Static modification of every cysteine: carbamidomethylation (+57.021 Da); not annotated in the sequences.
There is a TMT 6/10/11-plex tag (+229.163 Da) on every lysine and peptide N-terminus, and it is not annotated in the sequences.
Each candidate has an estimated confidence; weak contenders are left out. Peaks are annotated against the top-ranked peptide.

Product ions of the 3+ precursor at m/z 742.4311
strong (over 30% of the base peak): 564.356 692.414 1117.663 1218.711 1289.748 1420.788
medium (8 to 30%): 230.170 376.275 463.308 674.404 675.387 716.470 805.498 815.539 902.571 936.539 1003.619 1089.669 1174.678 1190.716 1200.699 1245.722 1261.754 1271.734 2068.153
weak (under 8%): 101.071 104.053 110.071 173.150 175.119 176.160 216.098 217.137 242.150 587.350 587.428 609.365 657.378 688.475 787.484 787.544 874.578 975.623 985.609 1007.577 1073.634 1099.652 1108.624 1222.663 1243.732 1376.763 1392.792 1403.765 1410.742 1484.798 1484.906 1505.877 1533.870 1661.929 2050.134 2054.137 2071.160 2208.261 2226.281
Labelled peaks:
* 1289.75 = b8
* 1218.71 = b7
* 1117.66 = b6
* 1420.79 = b9
* 564.36 = y3
* 692.41 = y4
* 1271.73 = b8-H2O
* 1200.70 = b7-H2O
* 463.31 = y2
* 1190.72 = a7
* 805.50 = y5
* 230.17 = intact tag
* 716.47 = b2
* 1261.75 = a8
* 936.54 = y6
* 675.39 = y4-NH3
* 376.28 = y1
* 674.40 = y4-H2O
* 902.57 = b4
* 1003.62 = b5
* 1089.67 = a6
* 815.54 = b3
* 1533.87 = b10
* 975.62 = a5
* 1007.58 = y7
* 1403.77 = b9-NH3
* 1392.79 = a9
* 688.48 = a2
* 1099.65 = b6-H2O
* 787.54 = a3
* 874.58 = a4
* 1661.93 = b11
* 242.15 = internal IQ
* 104.05 = immonium M
* 587.43 = b1
* 985.61 = b5-H2O
* 1108.62 = y8
* 101.07 = immonium Q
* 1505.88 = a10
* 216.10 = internal TN
* 1222.66 = y9
* 1410.74 = y11
* 787.48 = y5-H2O
Top candidate: KEVSTNTAMIQTSK
Match probability: 0.99
Theoretical neutral mass: 2224.2706 Da
Error: +0.4 ppm
Matched intensity: 89%
Cleavages seen: 13 of 13
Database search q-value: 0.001
Protein's organism: Homo sapiens
Observed mass: 2224.271 Da
Cleavage: one end was not made by the enzyme

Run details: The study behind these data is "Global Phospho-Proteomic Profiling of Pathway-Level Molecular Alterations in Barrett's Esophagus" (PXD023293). Organism: Homo sapiens. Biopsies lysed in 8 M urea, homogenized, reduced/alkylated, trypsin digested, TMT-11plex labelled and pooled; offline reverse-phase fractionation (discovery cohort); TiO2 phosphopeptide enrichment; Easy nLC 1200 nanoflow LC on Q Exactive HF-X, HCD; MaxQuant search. The sample: material: esophageal biopsy; multiplexed: Barrett's esophagus, paired adjacent normal and non-Barrett's control biopsies. Proteins were digested with trypsin. The peptides were measured on Q Exactive HF-X. Peaks come from MaxQuant's processed lists, in which most multiply charged fragments are given as 1+.